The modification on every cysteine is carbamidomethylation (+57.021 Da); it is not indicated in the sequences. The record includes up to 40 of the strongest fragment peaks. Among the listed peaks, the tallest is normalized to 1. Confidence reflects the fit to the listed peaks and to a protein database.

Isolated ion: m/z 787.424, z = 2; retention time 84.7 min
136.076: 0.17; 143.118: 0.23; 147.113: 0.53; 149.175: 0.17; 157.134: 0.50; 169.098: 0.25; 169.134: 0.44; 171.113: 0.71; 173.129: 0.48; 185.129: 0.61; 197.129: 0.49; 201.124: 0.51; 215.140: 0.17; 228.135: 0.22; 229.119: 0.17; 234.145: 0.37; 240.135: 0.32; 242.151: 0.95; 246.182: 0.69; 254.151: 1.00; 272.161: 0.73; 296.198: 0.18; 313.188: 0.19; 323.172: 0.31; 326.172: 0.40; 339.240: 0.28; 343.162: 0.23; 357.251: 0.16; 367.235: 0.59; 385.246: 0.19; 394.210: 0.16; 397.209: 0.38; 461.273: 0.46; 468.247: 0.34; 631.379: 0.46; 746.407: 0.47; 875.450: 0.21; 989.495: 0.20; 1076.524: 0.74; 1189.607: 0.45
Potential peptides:
  ALSIISNEN[Deamidated]GINISK, 0.99
PTMs: deamidation on N9; Molecular formula: C67H116N18O25; Explained intensity: 61%; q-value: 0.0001; Precursor neutral mass: 1572.833 Da; Order not fixed by the main ion series: A1-L2, G10-I11, N12-I13
Ions assigned:
136.076: 0.17 ?; 143.118: 0.23 internal GI-CO; 147.113: 0.53 y1; 149.175: 0.17 ?; 157.134: 0.50 a2; 169.098: 0.25 ?; 169.134: 0.44 ?; 171.113: 0.71 internal GI; 173.129: 0.48 internal LS-CO; 185.129: 0.61 b2; 197.129: 0.49 ?; 201.124: 0.51 internal LS; 215.140: 0.17 ?; 228.135: 0.22 internal IN; 229.119: 0.17 ?; 234.145: 0.37 y2; 240.135: 0.32 ?; 242.151: 0.95 ?; 246.182: 0.69 ?; 254.151: 1.00 b3-H2O; 272.161: 0.73 b3; 296.198: 0.18 ?; 313.188: 0.19 ?; 323.172: 0.31 ?; 326.172: 0.40 ?; 339.240: 0.28 ?; 343.162: 0.23 ?; 357.251: 0.16 a4; 367.235: 0.59 b4-H2O; 385.246: 0.19 b4; 394.210: 0.16 ?; 397.209: 0.38 ?; 461.273: 0.46 y4; 468.247: 0.34 ?; 631.379: 0.46 y6; 746.407: 0.47 y7; 875.450: 0.21 y8; 989.495: 0.20 y9; 1076.524: 0.74 y10; 1189.607: 0.45 y11

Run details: Taxon: Fusobacterium nucleatum subsp. nucleatum ATCC 23726. Proteins were cut into peptides with trypsin. The instrument was Orbitrap Fusion, and the fragmentation method was HCD.